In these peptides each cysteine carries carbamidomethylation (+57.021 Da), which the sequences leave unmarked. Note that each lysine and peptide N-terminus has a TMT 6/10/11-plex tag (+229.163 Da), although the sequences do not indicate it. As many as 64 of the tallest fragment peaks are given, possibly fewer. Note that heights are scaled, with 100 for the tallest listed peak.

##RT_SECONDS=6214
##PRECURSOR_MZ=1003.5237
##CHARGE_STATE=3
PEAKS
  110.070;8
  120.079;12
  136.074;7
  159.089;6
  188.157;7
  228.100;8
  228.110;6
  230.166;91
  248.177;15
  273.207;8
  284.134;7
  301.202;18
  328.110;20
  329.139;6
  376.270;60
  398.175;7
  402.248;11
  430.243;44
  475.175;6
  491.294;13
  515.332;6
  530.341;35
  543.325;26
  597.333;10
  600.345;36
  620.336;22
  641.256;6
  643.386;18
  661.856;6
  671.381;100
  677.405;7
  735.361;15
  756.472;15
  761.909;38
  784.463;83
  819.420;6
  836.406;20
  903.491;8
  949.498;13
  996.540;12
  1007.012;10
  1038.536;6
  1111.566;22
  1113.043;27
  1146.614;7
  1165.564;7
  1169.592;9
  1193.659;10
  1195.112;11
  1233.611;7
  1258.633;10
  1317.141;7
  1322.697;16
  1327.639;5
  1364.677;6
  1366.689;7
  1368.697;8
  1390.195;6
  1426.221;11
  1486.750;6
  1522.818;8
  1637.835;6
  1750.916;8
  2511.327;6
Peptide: AELGALPDDFIDSLEKTDEDK
Match probability: 99%
Not ruled out: nothing close
Error: -11.7 ppm
Backbone bonds with an ion: 18 of 20
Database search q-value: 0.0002
Protein: Neurolysin, mitochondrial (Nln, Q91YP2)
Species: Mus musculus
Observed mass: 3007.549 Da
Order taken from the database: P7-D8, S13-L14
Interpreted peaks: 671.381 -> b5, 230.166 -> cleaved tag, 784.463 -> b6, 376.270 -> y1, 430.243 -> b2, 761.909 -> y9 2+, 600.345 -> b4, 1113.043 -> y15 2+, 543.325 -> b3, 620.336 -> y3, 1111.566 -> b9, 328.110 -> int(PDD), 836.406 -> y5, 301.202 -> b1, 643.386 -> a5, 1322.697 -> y7, 735.361 -> y4, 756.472 -> a6, 491.294 -> y2, 949.498 -> y12 2+, 120.079 -> imm F, 996.540 -> b8, 1195.112 -> b18 2+, 402.248 -> a2, 597.333 -> y6 2+, 1193.659 -> y6, 1007.012 -> y13 2+, 1258.633 -> b10, 1169.592 -> y16 2+, 1750.916 -> y11, 273.207 -> a1, 1522.818 -> y9, 1233.611 -> y18 2+, 1317.141 -> b20 2+, 819.420 -> y10 2+, 515.332 -> a3, 1486.750 -> b12, 1637.835 -> y10, 475.175 -> int(PDDF), 661.856 -> y7 2+

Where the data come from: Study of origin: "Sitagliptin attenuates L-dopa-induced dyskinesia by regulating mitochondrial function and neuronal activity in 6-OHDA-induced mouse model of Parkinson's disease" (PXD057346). Sample source (organism): Mus musculus. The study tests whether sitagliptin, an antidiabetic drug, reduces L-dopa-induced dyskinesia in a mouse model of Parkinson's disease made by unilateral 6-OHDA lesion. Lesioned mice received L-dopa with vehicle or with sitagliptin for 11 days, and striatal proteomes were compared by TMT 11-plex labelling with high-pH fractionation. The sample: run type: fraction series; material: striatum; mixed conditions: vehicle + L-dopa and sitagliptin + L-dopa; fraction: fraction 11. The digesting enzyme was trypsin. The measurements used Orbitrap Exploris 240 as the mass spectrometer and HCD for fragmentation.